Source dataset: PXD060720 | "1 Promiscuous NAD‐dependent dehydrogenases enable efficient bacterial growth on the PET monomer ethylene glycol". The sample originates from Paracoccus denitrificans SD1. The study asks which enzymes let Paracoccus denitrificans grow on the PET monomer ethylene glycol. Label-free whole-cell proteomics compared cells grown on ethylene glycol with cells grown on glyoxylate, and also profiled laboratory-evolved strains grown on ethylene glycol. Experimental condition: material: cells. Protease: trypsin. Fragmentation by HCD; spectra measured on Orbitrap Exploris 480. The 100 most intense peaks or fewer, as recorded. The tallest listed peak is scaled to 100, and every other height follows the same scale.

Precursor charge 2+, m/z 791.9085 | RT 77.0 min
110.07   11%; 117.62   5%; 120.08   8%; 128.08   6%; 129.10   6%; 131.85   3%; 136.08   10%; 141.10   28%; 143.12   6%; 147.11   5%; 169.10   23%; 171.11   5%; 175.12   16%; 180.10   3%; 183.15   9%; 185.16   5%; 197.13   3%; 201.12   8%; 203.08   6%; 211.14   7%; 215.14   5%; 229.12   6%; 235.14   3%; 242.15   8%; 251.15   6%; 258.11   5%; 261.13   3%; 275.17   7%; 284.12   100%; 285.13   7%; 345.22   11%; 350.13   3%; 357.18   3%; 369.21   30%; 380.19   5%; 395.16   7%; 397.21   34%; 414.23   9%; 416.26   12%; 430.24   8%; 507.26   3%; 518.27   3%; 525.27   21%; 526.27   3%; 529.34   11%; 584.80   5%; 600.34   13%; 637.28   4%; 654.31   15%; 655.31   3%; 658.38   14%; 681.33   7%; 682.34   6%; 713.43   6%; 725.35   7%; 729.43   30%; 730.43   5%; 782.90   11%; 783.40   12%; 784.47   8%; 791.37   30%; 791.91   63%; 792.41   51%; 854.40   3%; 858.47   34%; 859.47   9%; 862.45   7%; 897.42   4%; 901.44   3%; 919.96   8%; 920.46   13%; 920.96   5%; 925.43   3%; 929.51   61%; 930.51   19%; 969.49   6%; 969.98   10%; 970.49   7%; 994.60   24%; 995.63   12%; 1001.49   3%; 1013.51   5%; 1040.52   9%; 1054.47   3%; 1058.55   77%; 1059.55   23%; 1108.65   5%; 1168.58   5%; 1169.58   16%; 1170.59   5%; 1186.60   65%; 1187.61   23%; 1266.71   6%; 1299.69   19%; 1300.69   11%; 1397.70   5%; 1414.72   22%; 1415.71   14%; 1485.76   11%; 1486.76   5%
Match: PADLQEAEAEIAGLR (99%)
Mods: none
Precursor error: +1.6 ppm
Intensity explained: 73%
Bonds covered: 13 of 14
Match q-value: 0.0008
Taxon: Paracoccus denitrificans
Annotated peaks: 141.10 a(2) | 143.12 int GL-CO | 169.10 b(2) | 171.11 int GL | 175.12 y(1) | 201.12 int DL-CO | 229.12 int DL | 242.15 int LQ | 258.11 int QE | 284.12 b(3) | 285.13 b(3) iso1 | 345.22 y(3) | 357.18 int DLQ | 369.21 a(4) | 397.21 b(4) | 416.26 y(4) | 507.26 b(5)-H2O | 525.27 b(5) | 526.27 b(5) iso1 | 529.34 y(5) | 584.80 y(11)-H2O++ | 637.28 b(6)-NH3 | 654.31 b(6) | 655.31 b(6) iso1 | 658.38 y(6) | 725.35 b(7) | 729.43 y(7) | 730.43 y(7) iso1 | 782.90 prec-H2O++ | 783.40 prec-NH3++ | 791.91 prec++ | 792.41 prec++ iso1 | 854.40 b(8) | 858.47 y(8) | 859.47 y(8) iso1 | 925.43 b(9) | 929.51 y(9) | 930.51 y(9) iso1 | 1054.47 b(10) | 1058.55 y(10) | 1059.55 y(10) iso1 | 1168.58 y(11)-H2O | 1169.58 y(11)-NH3 | 1170.59 y(11)-NH3 iso1 | 1186.60 y(11) | 1187.61 y(11) iso1 | 1299.69 y(12) | 1300.69 y(12) iso1 | 1397.70 y(13)-NH3 | 1414.72 y(13) | 1485.76 y(14) | 1486.76 y(14) iso1